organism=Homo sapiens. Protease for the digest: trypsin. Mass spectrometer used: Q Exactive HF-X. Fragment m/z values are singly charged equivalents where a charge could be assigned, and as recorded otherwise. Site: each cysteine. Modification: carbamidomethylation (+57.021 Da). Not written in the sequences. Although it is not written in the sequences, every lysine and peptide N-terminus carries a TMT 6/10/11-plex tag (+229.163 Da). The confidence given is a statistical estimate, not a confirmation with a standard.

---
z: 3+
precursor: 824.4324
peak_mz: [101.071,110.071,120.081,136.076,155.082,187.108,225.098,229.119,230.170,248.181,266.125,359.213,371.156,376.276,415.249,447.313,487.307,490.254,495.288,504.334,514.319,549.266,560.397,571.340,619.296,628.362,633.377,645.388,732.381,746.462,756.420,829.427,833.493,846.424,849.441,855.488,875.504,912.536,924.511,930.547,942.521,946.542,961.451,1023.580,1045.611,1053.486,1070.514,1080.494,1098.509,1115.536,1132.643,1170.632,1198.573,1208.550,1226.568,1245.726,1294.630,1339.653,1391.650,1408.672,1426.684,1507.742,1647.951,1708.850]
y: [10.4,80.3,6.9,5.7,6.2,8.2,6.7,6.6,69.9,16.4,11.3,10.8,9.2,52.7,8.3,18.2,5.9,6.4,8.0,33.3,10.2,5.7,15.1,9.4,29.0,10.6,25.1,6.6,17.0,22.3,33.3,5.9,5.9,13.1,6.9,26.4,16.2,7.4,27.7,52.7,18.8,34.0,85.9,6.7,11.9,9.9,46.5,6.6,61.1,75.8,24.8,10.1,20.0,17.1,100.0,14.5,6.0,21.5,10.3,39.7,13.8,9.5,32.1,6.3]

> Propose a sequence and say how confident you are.
- EMEINDHQLSVAELEQK (confident)

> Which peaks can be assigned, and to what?
1226.57: b8; 961.45: b6; 110.07: immonium H; 230.17: intact tag; 1098.51: b7; 376.28: y1; 1070.51: a7; 1408.67: b10-H2O; 946.54: y6; 504.33: y2; 619.30: b3; 633.38: y3; 1132.64: y8; 746.46: y4; 1339.65: b9; 1198.57: a8; 1208.55: b8-H2O; 732.38: b4; 875.50: y5; 1245.73: y9; 1426.68: b10; 846.42: b5; 1045.61: y7; 266.13: internal HQ; 359.21: b1; 101.07: immonium Q; 1507.74: b11-H2O; 187.11: internal SV; 1080.49: b7-H2O; 490.25: b2; 487.31: y2-NH3

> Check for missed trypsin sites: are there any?
No missed sites.

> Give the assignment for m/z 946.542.
At m/z 946.542 the ion is y6, which denotes the last 6 residues (AELEQK), charge 1+.

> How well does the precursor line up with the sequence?
The error is -1.0 ppm, given a calculated m/z of 824.4333.

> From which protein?
Potassium-transporting ATPase alpha chain 1 (ATP4A, P20648), residues 49 to 65.